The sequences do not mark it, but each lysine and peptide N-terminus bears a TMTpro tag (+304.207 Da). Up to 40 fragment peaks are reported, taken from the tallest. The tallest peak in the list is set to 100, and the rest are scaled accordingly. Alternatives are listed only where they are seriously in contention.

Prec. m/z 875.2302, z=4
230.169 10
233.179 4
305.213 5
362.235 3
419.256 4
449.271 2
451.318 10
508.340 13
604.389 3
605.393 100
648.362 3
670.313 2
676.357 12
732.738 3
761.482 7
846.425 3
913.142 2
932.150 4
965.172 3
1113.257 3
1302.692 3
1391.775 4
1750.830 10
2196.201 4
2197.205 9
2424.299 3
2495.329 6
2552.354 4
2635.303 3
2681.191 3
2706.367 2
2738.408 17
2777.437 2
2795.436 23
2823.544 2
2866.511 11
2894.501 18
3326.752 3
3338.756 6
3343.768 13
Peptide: GGP[Oxidation]GSP[Oxidation]GP[Oxidation]KGEKGEP[Oxidation]GGAGADGVPGK, probability 0.40
Measured neutral mass: 3496.892 Da
Peak identities: tag ion at 305.213; b1 at 362.235; b2 at 419.256; y1 at 451.318; y2 at 508.340; y3 at 605.393; a5 at 648.362; b5 at 676.357; b14^3+ at 732.738; y5 at 761.482; b7 at 846.425; b21^3+ at 913.142; b22^3+ at 932.150; b23^3+ at 965.172; y12 at 1302.692; b9 at 1391.775; b14 at 2196.201; b14 isotope at 2197.205

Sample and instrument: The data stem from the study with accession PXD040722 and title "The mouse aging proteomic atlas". Source species: Mus musculus. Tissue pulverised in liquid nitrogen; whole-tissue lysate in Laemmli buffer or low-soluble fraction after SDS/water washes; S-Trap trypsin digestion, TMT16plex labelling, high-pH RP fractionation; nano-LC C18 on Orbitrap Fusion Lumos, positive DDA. Conditions of this sample: strain: C57BL/6J; genotype: wild type; mixed in run: ages 6, 15, 24 and 30 months. Cleavage enzyme: trypsin. The data come from Orbitrap Fusion Lumos.